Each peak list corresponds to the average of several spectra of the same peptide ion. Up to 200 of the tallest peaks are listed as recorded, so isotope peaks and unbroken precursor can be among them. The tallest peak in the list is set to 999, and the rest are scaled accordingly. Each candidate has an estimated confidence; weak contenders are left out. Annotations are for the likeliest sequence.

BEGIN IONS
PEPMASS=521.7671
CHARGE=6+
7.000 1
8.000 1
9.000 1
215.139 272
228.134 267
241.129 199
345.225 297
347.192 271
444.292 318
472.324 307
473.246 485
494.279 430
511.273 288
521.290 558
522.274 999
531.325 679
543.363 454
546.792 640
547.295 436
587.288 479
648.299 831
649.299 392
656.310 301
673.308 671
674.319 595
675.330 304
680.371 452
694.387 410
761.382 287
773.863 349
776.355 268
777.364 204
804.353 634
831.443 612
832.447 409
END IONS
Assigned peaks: 345.225 is y3+, 444.292 is y4+, 531.325 is y5+, 694.387 is y6+, 831.443 is y7+, 773.863 is y12++, 473.246 is b4+, 587.288 is b5+, 241.129 is b2-NH3+, 656.310 is b6-H2O+, 228.134 is int LN, 832.447 is y7+ isotope
Candidate: TRTNNSIASSHILALNYDHWHYSVVAR (confidence 0.90)
Modified residues: none; Formula: C138H209N43O41; Share of listed intensity explained: 34%; Bonds covered: 8 of 26; Protein match: Nucleoside-specific channel-forming protein Tsx (tsx, P0A927); Residues: 230-256; Organism: Escherichia coli

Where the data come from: Biological source: Escherichia coli. Ions fragmented via HCD.